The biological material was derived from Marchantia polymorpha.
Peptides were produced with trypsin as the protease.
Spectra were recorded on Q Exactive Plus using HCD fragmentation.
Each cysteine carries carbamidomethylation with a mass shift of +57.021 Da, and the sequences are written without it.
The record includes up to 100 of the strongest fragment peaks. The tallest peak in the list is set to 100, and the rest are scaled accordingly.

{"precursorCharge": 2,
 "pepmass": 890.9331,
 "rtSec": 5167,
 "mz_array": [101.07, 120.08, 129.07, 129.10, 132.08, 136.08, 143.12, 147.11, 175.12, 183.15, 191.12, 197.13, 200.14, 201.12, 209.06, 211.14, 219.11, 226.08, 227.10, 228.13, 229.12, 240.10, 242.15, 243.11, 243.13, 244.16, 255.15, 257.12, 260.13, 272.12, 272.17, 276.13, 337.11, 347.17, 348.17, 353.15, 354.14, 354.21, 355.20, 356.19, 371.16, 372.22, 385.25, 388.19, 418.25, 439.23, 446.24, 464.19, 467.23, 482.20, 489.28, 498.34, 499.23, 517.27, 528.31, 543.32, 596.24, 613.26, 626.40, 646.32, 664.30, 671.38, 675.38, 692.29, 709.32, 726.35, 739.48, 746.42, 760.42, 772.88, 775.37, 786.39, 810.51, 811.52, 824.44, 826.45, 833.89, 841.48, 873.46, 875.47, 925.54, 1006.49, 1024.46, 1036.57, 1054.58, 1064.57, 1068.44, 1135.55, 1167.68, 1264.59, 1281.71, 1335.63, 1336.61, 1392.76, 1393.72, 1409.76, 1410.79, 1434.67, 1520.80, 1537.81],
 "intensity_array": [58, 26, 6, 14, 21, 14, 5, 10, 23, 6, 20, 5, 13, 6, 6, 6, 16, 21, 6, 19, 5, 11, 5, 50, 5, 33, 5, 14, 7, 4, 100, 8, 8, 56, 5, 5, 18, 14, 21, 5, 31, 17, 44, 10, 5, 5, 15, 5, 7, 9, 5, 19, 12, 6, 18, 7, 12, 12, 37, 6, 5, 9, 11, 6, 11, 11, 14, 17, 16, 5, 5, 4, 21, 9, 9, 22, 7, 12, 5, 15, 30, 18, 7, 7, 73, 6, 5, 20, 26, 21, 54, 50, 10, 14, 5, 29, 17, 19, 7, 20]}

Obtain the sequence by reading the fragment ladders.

The precursor appears at m/z 890.9331 with charge 2+; its neutral mass is 1779.852 Da.

y ladder from the C-terminus, baseline water + proton = 19.018:
y1 147.11: +128.09 = K
y2 244.16: +97.05 = P
y3 372.22: +128.06 = Q
y? 528.31: +156.09 = a gap that fits R, or G + V (order open)
y? 675.38: +147.07 = F
y? 746.42: +71.04 = A
y? 875.47: +129.05 = E
y? 1006.49: +131.02 = M
y? 1135.55: +129.06 = E
y? 1264.59: +129.04 = E
y? 1335.63: +71.04 = A
Between the last y ion and the whole peptide (MH+): 445.23 = unidentified residues

In the b series, reading runs from the N-terminus and begins at a proton (1.007):
b2 219.11: +218.10 = a gap that fits A + F (order open)
b3 347.17: +128.06 = Q
b4 446.24: +99.07 = V
b5 517.27: +71.03 = A
b6 646.32: +129.05 = E
b7 775.37: +129.05 = E

Reading, N- to C-terminus: [218.10 Da]QVAEEMEAF[156.09 Da]QPK (unresolved stretches are given as masses).

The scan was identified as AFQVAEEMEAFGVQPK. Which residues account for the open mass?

218.10: AF, 218.106 by calculation
156.09: GV, 156.090 by calculation
Its calculated mass is 1779.850 Da, and the precursor gives 1779.852.

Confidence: secure
Annotated peaks:
- 101.07: Q immonium
- 120.08: F immonium
- 129.10: y1-18
- 147.11: y1
- 191.12: a2
- 219.11: b2
- 244.16: y2
- 276.13: int. AFG
- 347.17: b3
- 354.21: y3-18
- 355.20: y3-17
- 372.22: y3
- 446.24: b4
- 489.28: a5
- 517.27: b5
- 528.31: y5
- 646.32: b6
- 675.38: y6
- 746.42: y7
- 772.88: y14-18^2
- 775.37: b7
- 875.47: y8
- 1006.49: y9
- 1135.55: y10
- 1264.59: y11
- 1335.63: y12
- 1434.67: y13